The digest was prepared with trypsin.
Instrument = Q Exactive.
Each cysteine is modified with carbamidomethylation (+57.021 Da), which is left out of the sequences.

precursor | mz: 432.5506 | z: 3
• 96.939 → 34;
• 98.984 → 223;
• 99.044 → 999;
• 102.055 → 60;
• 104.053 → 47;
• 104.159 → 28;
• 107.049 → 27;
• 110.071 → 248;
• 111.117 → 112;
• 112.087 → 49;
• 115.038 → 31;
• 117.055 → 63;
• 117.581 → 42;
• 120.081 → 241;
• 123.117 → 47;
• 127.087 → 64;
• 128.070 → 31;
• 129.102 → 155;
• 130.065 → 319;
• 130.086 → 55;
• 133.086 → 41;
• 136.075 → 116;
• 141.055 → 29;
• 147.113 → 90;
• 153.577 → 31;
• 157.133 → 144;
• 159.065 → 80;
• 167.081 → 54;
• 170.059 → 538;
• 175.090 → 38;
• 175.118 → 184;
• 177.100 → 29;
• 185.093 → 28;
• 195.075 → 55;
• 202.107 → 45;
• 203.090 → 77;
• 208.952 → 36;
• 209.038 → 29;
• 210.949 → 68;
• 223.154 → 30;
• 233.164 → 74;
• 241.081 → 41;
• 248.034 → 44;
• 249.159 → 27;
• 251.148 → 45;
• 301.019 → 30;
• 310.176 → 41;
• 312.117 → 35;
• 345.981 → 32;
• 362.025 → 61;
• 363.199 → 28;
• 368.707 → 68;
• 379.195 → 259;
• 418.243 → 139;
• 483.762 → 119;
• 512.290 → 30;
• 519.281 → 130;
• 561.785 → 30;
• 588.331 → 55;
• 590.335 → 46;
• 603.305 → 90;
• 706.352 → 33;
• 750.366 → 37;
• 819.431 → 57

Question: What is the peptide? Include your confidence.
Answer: EEAMVEIYRR
Match confidence: firm, 99%
Could also be: nothing close

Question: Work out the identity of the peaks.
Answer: 175.118 y1, 418.243 y6^2, 519.281 y8^2, 483.762 y7^2, 136.075 imm(Y), 368.707 y5^2, 102.055 a1, 112.087 imm(R-17), 104.053 imm(M), 590.335 y4-17, 241.081 b2-18, 312.117 b3-18